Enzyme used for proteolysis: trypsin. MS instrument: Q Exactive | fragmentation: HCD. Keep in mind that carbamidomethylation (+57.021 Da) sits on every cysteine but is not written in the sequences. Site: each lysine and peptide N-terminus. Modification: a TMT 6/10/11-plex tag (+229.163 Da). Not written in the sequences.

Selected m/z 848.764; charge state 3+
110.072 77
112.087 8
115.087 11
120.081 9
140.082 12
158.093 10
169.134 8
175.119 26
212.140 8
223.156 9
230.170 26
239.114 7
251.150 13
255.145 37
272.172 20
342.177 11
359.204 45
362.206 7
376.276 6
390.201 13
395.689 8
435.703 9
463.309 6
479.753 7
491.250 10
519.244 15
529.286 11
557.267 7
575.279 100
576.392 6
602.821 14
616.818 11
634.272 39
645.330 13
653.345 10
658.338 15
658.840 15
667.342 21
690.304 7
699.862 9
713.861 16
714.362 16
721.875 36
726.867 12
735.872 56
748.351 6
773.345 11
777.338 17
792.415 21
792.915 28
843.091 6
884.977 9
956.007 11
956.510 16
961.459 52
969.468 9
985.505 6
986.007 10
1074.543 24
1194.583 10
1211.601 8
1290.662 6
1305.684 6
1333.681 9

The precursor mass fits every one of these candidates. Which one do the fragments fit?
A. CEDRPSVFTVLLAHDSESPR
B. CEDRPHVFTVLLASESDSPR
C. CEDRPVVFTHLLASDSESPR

C
Matched b and y ions per candidate: 11 for A, 14 for B and 20 for C.

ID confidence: high
Interpreted peaks: 575.279 is y5; 110.072 is imm H; 735.872 is b10^2; 961.459 is y9; 359.204 is y3; 634.272 is b3; 255.145 is y2-NH3; 792.915 is b11^2+i; 230.170 is intact tag; 175.119 is y1; 1074.543 is y10; 792.415 is b11^2; 667.342 is b9^2; 272.172 is y2; 777.338 is y7; 956.510 is y17^2+i; 658.840 is b9-H2O^2+i; 519.244 is b2; 658.338 is b9-H2O^2; 390.201 is b1; 251.150 is internal-HL; 726.867 is b10-H2O^2; 616.818 is b8^2; 956.007 is y17^2; 342.177 is y3-NH3; 773.345 is b4-NH3; 158.093 is y1-NH3; 1194.583 is y11-NH3; 986.007 is b15^2+i; 491.250 is a2; 435.703 is b5-NH3^2; 120.081 is imm F; 223.156 is internal-HL-CO; 969.468 is b6-NH3; 1333.681 is b9; 395.689 is b4^2; 1211.601 is y11; 112.087 is imm R-NH3; 362.206 is a1; 239.114 is internal-TH; 690.304 is y6; 557.267 is y5-H2O; 1305.684 is a9; 985.505 is b15^2; 843.091 is parent-NH3^3